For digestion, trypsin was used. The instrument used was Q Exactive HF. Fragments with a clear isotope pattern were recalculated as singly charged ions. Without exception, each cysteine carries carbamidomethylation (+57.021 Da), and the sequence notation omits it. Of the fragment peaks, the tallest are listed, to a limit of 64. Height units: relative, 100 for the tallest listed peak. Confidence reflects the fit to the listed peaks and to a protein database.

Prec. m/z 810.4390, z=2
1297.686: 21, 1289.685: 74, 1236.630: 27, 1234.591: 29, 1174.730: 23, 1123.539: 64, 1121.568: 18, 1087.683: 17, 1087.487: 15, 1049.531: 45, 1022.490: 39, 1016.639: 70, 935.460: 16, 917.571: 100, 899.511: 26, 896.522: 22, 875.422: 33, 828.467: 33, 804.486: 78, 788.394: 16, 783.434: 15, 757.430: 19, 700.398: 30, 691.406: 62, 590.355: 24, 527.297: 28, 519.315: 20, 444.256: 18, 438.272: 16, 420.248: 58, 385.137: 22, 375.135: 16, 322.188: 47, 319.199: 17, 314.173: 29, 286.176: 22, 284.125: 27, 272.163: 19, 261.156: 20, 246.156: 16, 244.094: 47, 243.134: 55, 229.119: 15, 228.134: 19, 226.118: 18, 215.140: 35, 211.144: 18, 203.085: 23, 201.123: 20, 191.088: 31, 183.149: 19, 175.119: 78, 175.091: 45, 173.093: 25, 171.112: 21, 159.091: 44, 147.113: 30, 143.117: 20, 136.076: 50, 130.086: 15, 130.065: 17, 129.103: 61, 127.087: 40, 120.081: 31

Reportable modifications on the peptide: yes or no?
No, there is none to report.

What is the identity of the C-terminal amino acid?
K = lysine.

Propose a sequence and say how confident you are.
AMQDSAVLLTAVTATK
Probability correct: 99%

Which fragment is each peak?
{"y9": 917.571, "y8": 804.486, "y10": 1016.639, "y7": 691.406, "y1-H2O": 129.103, "y4": 420.248, "a2": 175.091, "y1": 147.113, "y14-H2O++": 700.398, "y6": 590.355, "b2": 203.085, "int(LTA)": 286.176, "y5": 519.315, "int(TAV)": 272.163, "y11": 1087.683, "y3": 319.199, "int(MQD)": 375.135, "y1-NH3": 130.086}